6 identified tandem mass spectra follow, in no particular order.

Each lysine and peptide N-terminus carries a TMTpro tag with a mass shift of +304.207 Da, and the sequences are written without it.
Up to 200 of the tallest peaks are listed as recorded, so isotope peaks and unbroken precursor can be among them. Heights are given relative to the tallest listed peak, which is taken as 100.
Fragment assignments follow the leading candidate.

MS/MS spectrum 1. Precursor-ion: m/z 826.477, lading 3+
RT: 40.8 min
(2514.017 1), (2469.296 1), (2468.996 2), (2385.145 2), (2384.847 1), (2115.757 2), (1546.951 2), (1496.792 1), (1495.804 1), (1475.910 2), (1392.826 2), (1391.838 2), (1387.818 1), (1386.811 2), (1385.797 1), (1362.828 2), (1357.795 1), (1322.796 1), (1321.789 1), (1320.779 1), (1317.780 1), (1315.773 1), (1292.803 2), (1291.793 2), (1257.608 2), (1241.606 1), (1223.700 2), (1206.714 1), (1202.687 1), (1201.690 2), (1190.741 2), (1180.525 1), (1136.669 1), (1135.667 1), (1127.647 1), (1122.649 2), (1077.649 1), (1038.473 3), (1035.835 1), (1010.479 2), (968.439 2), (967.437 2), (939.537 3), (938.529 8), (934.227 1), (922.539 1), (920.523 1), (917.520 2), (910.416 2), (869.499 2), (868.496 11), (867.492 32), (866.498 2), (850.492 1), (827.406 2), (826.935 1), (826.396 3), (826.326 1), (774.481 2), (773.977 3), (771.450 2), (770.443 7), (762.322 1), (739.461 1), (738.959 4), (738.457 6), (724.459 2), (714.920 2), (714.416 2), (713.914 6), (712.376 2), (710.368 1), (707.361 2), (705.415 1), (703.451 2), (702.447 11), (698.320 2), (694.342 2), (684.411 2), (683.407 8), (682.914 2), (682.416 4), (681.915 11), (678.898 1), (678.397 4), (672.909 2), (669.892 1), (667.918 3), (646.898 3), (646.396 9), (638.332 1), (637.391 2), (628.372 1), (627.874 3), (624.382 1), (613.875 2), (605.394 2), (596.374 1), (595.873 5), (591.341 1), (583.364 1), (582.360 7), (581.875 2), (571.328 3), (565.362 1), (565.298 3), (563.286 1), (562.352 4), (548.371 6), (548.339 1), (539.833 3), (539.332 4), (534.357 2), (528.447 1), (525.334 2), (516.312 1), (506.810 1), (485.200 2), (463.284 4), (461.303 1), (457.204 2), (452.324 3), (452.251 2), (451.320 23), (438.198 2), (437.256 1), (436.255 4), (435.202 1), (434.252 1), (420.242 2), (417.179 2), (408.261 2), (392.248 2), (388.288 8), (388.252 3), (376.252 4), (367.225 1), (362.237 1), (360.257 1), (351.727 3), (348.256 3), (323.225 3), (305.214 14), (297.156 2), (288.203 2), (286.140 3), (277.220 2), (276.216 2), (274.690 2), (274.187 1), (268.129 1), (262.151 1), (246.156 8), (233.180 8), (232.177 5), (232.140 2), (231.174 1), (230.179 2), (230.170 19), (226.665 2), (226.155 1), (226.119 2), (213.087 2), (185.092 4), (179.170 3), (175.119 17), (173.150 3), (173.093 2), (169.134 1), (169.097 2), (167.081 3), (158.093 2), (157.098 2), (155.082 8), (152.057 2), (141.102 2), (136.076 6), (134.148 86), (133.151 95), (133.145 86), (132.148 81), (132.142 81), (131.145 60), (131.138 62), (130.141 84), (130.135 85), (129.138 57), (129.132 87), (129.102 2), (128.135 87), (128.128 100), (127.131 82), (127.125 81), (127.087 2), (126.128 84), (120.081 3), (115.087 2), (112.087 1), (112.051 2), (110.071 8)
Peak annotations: reporter (126.128) | reporter (127.125) | reporter (127.131) | reporter (128.128) | reporter (128.135) | reporter (129.132) | reporter (129.138) | reporter (130.135) | reporter (130.141) | reporter (131.138) | reporter (131.145) | reporter (132.142) | reporter (132.148) | reporter (133.145) | reporter (133.151) | reporter (134.148) | internal PST-H2O (268.129) | internal PST (286.140) | cleaved tag (305.214) | internal PSTM (417.179) | y5++ (434.252) | y1 (451.320) | b1 (452.251) | y1 iso1 (452.324) | b3++ (506.810) | b2-CH4SO (516.312) | b2-NH3 (563.286) | b4++ (571.328) | y2 (582.360) | y2 iso1 (583.364) | b5++ (627.874) | b5++ iso1 (628.372) | b6++ (678.397) | b6++ iso1 (678.898) | y3 (683.407) | y3 iso1 (684.411) | b7++ (713.914) | b7++ iso1 (714.416) | b7++ iso2 (714.920) | y4 (770.443) | y4 iso1 (771.450) | y5 (867.492) | y5 iso1 (868.496) | y5 iso2 (869.499) | y6-H2O (920.523) | y6 (938.529) | y6 iso1 (939.537) | b4-CH4SO (1077.649) | y8 (1122.649) | b5-CH4SO (1190.741) | y9 (1223.700) | b6-CH4SO (1291.793) | b6-CH4SO iso1 (1292.803) | b7-CH4SO (1362.828) | b8-CH4SO (1475.910) | b9-CH4SO (1546.951)
Candidate: M(+15.99)QKEITALAPSTMK
Posterior probability: 99%
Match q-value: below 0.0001

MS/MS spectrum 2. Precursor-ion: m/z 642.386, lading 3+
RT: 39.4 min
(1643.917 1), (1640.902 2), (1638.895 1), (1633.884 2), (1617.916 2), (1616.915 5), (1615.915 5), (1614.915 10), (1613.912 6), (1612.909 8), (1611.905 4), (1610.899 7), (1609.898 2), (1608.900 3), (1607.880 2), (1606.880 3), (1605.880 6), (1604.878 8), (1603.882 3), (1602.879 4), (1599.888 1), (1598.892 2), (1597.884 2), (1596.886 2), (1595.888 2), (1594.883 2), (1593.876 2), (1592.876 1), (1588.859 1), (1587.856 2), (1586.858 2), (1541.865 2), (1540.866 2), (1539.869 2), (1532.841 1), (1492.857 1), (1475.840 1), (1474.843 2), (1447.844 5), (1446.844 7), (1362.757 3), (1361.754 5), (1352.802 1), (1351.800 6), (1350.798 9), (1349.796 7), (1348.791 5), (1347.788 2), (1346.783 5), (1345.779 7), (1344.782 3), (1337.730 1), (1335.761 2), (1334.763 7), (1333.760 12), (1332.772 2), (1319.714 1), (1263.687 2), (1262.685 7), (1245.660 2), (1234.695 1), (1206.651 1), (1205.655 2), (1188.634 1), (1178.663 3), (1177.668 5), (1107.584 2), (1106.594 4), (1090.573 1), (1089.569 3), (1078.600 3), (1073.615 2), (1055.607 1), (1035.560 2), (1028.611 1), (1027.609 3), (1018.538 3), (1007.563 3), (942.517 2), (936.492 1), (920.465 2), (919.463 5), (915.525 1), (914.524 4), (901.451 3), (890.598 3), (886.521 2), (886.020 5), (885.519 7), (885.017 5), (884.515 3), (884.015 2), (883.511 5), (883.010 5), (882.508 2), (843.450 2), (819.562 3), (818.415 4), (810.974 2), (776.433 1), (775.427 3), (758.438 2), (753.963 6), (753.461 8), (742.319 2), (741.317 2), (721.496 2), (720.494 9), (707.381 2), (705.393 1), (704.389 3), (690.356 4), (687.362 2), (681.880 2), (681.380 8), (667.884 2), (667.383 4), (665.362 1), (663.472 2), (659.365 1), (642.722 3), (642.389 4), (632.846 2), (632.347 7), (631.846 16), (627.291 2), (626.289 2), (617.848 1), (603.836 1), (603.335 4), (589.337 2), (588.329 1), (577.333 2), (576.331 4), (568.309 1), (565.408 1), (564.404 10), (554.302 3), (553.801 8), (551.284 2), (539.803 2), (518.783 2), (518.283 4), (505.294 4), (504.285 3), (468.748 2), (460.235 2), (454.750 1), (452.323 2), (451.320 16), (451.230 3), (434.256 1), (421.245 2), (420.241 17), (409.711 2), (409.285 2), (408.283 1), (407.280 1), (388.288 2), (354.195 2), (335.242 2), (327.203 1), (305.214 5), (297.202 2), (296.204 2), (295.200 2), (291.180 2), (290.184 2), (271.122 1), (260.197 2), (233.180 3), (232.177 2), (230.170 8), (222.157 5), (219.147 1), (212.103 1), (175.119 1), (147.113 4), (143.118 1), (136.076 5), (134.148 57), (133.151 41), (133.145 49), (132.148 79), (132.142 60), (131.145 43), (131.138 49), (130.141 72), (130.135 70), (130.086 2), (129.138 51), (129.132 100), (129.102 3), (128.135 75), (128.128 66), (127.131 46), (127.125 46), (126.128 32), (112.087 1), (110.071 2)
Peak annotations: imm R-NH3 (112.087) | reporter (126.128) | reporter (127.125) | reporter (127.131) | reporter (128.128) | reporter (128.135) | reporter (129.132) | reporter (129.138) | reporter (130.135) | reporter (130.141) | reporter (131.138) | reporter (131.145) | reporter (132.142) | reporter (132.148) | reporter (133.145) | reporter (133.151) | reporter (134.148) | cleaved tag (305.214) | internal VAVG (327.203) | b3++ (354.195) | b4-NH3++ (409.711) | b1 (420.241) | b1 iso1 (421.245) | y1 (451.320) | y1 iso1 (452.323) | b5-NH3++ (460.235) | b5++ (468.748) | b6++ (518.283) | b6++ iso1 (518.783) | b2 (551.284) | b7++ (553.801) | b7++ iso1 (554.302) | y2 (564.404) | y2 iso1 (565.408) | b8++ (603.335) | b8++ iso1 (603.836) | b9++ (631.846) | b9++ iso1 (632.347) | b9++ iso2 (632.846) | precursor+++ (642.389) | precursor+++ iso1 (642.722) | y3 (663.472) | b10++ (681.380) | b10++ iso1 (681.880) | b3-NH3 (690.356) | b3 (707.381) | y4 (720.494) | y4 iso1 (721.496) | y11++ (753.461) | y11++ iso1 (753.963) | b4-NH3 (818.415) | y5 (819.562) | y6 (890.598) | b5-NH3 (919.463) | b5-NH3 iso1 (920.465) | b5 (936.492) | a6 (1007.563) | b6-NH3 (1018.538) | b6 (1035.560) | a7 (1078.600) | b7-NH3 (1089.569) | b7-NH3 iso1 (1090.573) | b7 (1106.594) | a8 (1177.668) | a8 iso1 (1178.663) | b8-NH3 (1188.634) | b8 (1205.655) | b8 iso1 (1206.651) | a9 (1234.695) | b9-NH3 (1245.660) | b9 (1262.685) | b9 iso1 (1263.687) | a10 (1333.760) | a10 iso1 (1334.763) | a10 iso2 (1335.761) | b10 (1361.754) | b10 iso1 (1362.757) | a11 (1446.844) | a11 iso1 (1447.844) | b11 (1474.843) | b11 iso1 (1475.840)
Candidate: DMRQTVAVGVIK
Posterior probability: 99%
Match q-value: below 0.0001

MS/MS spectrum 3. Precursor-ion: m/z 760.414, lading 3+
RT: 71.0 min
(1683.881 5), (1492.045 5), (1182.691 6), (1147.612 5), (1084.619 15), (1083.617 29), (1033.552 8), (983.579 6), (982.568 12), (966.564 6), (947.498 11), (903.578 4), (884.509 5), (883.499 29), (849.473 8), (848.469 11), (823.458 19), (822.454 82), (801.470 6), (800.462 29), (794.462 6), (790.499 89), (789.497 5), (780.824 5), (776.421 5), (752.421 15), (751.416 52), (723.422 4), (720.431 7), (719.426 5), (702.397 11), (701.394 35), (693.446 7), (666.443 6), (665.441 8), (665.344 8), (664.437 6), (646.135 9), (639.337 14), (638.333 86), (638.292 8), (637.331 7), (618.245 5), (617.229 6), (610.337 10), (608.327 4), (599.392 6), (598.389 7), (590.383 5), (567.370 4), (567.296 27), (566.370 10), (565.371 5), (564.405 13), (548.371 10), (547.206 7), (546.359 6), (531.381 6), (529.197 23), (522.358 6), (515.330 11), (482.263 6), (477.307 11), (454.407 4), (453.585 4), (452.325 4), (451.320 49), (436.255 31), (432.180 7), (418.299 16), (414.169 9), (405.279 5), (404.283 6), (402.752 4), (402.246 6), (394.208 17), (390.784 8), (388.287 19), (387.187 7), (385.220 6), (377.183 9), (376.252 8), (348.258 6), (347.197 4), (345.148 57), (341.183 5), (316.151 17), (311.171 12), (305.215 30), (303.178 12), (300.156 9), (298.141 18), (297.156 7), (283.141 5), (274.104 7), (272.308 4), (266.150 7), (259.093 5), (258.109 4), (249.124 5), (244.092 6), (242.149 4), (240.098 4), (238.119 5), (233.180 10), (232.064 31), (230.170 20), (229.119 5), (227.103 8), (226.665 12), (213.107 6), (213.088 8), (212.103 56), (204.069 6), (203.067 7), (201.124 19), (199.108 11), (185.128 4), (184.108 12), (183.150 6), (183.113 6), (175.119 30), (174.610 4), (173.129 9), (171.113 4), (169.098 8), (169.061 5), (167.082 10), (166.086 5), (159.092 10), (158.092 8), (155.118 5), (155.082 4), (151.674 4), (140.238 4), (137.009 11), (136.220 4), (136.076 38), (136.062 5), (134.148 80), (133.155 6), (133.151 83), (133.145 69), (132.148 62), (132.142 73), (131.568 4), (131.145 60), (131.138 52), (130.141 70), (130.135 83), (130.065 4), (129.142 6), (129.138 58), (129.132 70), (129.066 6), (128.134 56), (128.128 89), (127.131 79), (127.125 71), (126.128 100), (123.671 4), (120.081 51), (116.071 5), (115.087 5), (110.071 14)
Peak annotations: reporter (126.128) | reporter (127.125) | reporter (127.131) | reporter (128.128) | reporter (128.134) | reporter (129.132) | reporter (129.138) | reporter (129.142) | reporter (130.135) | reporter (130.141) | reporter (131.138) | reporter (131.145) | reporter (132.142) | reporter (132.148) | reporter (133.145) | reporter (133.151) | reporter (133.155) | reporter (134.148) | y1-NH3 (158.092) | y1 (175.119) | internal APN (283.141) | internal GEL (300.156) | y3 (303.178) | cleaved tag (305.215) | internal PNV (311.171) | y4-NH3 (385.220) | y4 (402.246) | b1 (436.255) | y5 (515.330) | b2 (567.296) | a3 (610.337) | b3 (638.333) | b3 iso1 (639.337) | y7 (701.394) | y7 iso1 (702.397) | a4 (723.422) | b4 (751.416) | b4 iso1 (752.421) | a5 (794.462) | y8 (800.462) | y8 iso1 (801.470) | b5 (822.454) | b5 iso1 (823.458) | y9-CH4SO (883.499) | y9-CH4SO iso1 (884.509) | y9 (947.498) | y10-CH4SO (982.568) | y10-CH4SO iso1 (983.579) | b7 (1033.552) | y11-CH4SO (1083.617) | y11-CH4SO iso1 (1084.619) | y11 (1147.612) | y12-CH4SO (1182.691)
Candidate: MMAIAPNVTVM(+15.99)VGELVGAR
Posterior probability: 99%
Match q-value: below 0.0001

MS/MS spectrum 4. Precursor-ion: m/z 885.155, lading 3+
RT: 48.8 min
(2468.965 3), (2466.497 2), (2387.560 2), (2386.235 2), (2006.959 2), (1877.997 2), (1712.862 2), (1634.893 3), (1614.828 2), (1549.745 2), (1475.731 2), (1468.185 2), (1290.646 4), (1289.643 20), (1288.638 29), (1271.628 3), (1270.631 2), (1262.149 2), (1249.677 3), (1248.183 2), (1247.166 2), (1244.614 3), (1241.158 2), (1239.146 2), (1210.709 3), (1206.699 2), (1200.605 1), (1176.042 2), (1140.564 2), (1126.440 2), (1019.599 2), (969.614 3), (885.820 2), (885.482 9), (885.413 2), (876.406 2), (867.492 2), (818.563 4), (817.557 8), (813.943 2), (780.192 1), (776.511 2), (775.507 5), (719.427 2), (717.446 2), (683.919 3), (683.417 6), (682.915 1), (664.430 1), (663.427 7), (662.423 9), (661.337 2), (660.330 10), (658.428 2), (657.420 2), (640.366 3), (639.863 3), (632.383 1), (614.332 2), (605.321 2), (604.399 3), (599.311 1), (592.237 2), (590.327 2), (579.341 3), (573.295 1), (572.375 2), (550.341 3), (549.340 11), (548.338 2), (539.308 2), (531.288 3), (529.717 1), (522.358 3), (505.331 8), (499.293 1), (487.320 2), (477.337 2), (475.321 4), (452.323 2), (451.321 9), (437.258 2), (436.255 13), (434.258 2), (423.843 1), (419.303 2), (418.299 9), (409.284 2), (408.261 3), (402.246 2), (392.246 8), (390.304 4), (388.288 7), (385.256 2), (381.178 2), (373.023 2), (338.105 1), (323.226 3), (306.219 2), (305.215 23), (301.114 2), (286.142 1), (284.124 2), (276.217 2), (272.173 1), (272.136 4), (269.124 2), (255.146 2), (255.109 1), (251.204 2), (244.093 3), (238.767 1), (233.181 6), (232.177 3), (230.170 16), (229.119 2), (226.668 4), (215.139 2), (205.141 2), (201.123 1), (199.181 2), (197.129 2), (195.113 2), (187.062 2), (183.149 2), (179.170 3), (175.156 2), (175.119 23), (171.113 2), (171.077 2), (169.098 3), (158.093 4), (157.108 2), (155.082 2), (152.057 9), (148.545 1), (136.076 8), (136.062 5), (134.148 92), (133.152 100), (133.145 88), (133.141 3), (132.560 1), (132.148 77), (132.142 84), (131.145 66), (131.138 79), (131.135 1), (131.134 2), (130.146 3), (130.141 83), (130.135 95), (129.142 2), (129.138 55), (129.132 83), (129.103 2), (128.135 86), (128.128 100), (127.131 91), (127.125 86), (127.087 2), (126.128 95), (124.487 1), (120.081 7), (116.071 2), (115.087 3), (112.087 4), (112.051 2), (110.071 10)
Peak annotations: imm R-NH3 (112.087) | reporter (126.128) | reporter (127.125) | reporter (127.131) | reporter (128.128) | reporter (128.135) | reporter (129.132) | reporter (129.138) | reporter (129.142) | reporter (130.135) | reporter (130.141) | reporter (130.146) | reporter (131.134) | reporter (131.135) | reporter (131.138) | reporter (131.145) | reporter (132.142) | reporter (132.148) | reporter (133.141) | reporter (133.145) | reporter (133.152) | reporter (134.148) | y1-H2O (157.108) | y1-NH3 (158.093) | y1 (175.119) | y2-NH3 (272.136) | cleaved tag (305.215) | cleaved tag iso1 (306.219) | a1 (390.304) | y3 (402.246) | b1 (418.299) | b1 iso1 (419.303) | b2 (475.321) | y4 (531.288) | y5 (660.330) | y5 iso1 (661.337) | b7++ (683.417) | b7++ iso1 (683.919) | b4 (717.446) | y7 (876.406) | y11-H2O (1270.631) | y11-H2O iso1 (1271.628) | y11 (1288.638) | y11 iso1 (1289.643) | y11 iso2 (1290.646)
Candidate: LGIEKTDPTTLTDEEINR
Posterior probability: 99%
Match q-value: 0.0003

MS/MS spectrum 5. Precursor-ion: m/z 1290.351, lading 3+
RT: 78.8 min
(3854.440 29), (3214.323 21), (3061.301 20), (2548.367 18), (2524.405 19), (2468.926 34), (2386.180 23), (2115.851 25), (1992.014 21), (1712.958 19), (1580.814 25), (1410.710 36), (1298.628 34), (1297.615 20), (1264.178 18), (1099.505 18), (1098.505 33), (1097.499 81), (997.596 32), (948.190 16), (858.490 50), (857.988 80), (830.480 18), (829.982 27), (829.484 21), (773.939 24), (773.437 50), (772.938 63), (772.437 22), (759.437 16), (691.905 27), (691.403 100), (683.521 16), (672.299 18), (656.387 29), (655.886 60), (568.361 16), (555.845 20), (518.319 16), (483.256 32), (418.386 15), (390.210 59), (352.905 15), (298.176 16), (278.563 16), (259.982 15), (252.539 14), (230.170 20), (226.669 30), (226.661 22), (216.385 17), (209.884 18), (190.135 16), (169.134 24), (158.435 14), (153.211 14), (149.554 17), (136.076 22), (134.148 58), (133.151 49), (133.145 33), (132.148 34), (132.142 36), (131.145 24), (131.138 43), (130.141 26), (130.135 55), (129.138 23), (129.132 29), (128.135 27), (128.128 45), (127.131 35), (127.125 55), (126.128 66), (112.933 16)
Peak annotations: reporter (126.128) | reporter (127.125) | reporter (127.131) | reporter (128.128) | reporter (128.135) | reporter (129.132) | reporter (129.138) | reporter (130.135) | reporter (130.141) | reporter (131.138) | reporter (131.145) | reporter (132.142) | reporter (132.148) | reporter (133.145) | reporter (133.151) | reporter (134.148) | imm Y (136.076) | internal PVT (298.176) | y3 (390.210) | internal PVTNA (483.256) | b4++ (555.845) | b6++ (655.886) | b6++ iso1 (656.387) | b7++ (691.403) | b7++ iso1 (691.905) | b8++ (772.938) | b8++ iso1 (773.437) | b8++ iso2 (773.939) | b9++ (829.484) | b9++ iso1 (829.982) | b9++ iso2 (830.480) | b10++ (857.988) | b10++ iso1 (858.490) | b3 (997.596) | y9 (1097.499) | y9 iso1 (1098.505) | y9 iso2 (1099.505) | y11 (1297.615) | y12 (1410.710) | y14 (1580.814) | y18 (1992.014)
Candidate: MKEIAEAYLGYPVTNAVITVPAYFNDSQR
Posterior probability: 90%
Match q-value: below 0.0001

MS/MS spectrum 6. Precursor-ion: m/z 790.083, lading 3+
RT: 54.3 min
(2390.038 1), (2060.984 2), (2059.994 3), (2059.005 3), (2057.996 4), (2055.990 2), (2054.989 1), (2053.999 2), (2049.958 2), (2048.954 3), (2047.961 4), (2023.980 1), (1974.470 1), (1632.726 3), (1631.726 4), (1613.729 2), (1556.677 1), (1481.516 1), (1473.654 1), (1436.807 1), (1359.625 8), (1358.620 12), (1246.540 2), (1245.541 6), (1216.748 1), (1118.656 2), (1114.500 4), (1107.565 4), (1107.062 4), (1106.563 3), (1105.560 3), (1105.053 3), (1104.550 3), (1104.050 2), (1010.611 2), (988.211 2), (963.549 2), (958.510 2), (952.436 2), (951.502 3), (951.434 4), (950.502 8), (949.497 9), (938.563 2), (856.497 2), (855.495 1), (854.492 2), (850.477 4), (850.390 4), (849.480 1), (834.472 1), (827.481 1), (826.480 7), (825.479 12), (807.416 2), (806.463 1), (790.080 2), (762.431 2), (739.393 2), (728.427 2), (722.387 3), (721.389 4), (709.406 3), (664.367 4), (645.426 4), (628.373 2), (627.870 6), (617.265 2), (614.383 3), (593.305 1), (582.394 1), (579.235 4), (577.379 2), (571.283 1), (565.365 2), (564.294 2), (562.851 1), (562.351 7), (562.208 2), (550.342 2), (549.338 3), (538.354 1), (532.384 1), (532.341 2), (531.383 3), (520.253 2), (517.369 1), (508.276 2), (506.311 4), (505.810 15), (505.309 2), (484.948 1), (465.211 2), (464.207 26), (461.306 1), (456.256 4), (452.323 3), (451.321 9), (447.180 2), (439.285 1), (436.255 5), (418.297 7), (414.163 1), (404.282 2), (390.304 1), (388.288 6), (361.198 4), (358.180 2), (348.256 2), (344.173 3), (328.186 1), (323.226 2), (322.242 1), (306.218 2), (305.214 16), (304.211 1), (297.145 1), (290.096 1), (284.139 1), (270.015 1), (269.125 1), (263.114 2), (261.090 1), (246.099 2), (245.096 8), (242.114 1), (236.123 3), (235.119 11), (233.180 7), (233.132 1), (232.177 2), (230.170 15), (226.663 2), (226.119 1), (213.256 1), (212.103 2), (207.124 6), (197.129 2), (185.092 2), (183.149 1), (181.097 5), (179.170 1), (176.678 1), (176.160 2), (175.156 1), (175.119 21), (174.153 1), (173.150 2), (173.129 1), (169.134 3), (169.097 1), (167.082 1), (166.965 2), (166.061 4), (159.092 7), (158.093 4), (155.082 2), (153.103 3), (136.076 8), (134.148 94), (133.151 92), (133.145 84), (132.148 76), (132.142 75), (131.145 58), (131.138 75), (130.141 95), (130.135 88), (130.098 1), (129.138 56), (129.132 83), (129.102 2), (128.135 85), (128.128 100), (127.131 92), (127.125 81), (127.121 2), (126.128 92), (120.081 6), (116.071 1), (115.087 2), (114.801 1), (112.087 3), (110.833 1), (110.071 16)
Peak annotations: imm R-NH3 (112.087) | reporter (126.128) | reporter (127.121) | reporter (127.125) | reporter (127.131) | reporter (128.128) | reporter (128.135) | reporter (129.132) | reporter (129.138) | reporter (130.135) | reporter (130.141) | reporter (131.138) | reporter (131.145) | reporter (132.142) | reporter (132.148) | reporter (133.145) | reporter (133.151) | reporter (134.148) | imm Y (136.076) | y1-NH3 (158.093) | imm W (159.092) | y1 (175.119) | cleaved tag (305.214) | cleaved tag iso1 (306.218) | y2-NH3 (344.173) | y2 (361.198) | y3-NH3 (447.180) | y3 (464.207) | y3 iso1 (465.211) | b4++ (505.810) | b4++ iso1 (506.311) | y4-NH3 (562.208) | b5++ (562.351) | b5++ iso1 (562.851) | y4 (579.235) | b6++ (627.870) | b6++ iso1 (628.373) | b7++ (709.406) | precursor+++ (790.080) | y7 (850.390) | y8 (951.434) | y8 iso1 (952.436) | b4 (1010.611) | y9 (1114.500) | y10 (1245.541) | y10 iso1 (1246.540) | y11 (1358.620) | y11 iso1 (1359.625) | y12 (1473.654) | y13-H2O (1556.677) | y14 (1631.726) | y14 iso1 (1632.726)
Candidate: KGTDIMYTGTLDCWR
Posterior probability: 99%
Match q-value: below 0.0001

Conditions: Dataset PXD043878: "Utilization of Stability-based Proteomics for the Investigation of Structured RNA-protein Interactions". The origin of the sample is Homo sapiens. The sample: strain: LNCaP; material: nuclear lysate. The protease used was trypsin. Instrument and fragmentation method: Orbitrap Exploris 480, HCD.